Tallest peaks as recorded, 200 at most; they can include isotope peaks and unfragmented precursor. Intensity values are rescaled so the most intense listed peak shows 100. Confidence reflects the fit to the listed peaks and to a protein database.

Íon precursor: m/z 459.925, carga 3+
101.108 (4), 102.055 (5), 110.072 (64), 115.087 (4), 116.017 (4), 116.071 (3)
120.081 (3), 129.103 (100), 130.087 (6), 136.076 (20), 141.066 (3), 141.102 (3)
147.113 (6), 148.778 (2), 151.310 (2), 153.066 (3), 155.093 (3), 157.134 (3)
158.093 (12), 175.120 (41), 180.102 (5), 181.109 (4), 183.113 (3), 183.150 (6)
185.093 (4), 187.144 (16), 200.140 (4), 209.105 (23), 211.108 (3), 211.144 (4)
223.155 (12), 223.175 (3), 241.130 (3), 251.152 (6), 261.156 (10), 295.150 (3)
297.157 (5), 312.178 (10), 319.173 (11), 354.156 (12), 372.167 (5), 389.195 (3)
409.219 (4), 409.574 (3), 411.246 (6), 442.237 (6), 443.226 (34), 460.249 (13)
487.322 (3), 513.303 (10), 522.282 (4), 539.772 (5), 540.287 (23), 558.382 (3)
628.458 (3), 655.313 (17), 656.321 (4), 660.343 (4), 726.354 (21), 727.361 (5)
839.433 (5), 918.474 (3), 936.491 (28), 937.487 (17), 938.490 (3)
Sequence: KNAKPLADEVHR (prob. 95%)
Modified residues: none | Intensity explained: 42% | Cleavages seen: 8 of 11 | Taxon: Neurospora crassa | Observed mass: 1376.753 Da
Fragment annotation:
a1	101.108
imm(E)	102.055
imm(H)	110.072
y1-NH3	158.093
y1	175.120
y2-NH3	295.150
b3-NH3	297.157
y2	312.178
y3	411.246
y4-H2O	522.282
y4	540.287
y5	655.313
y5 isotope	656.321
y6	726.354
y6 isotope	727.361
y7	839.433
y8-H2O	918.474
y8	936.491
y8 isotope	937.487
y8 2nd isotope	938.490

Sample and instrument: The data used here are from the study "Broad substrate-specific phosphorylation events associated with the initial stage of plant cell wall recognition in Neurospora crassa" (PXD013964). The sample was taken from Neurospora crassa. Sample conditions: strain: FGSC 2489; genotype: wild type; medium: Vogel's salts, pre-grown on 2% sucrose; treatment: D-xylose; dose: 2 mM; time: 2 minute. The peptides come from proteins digested with trypsin. Instrument of acquisition: Q Exactive.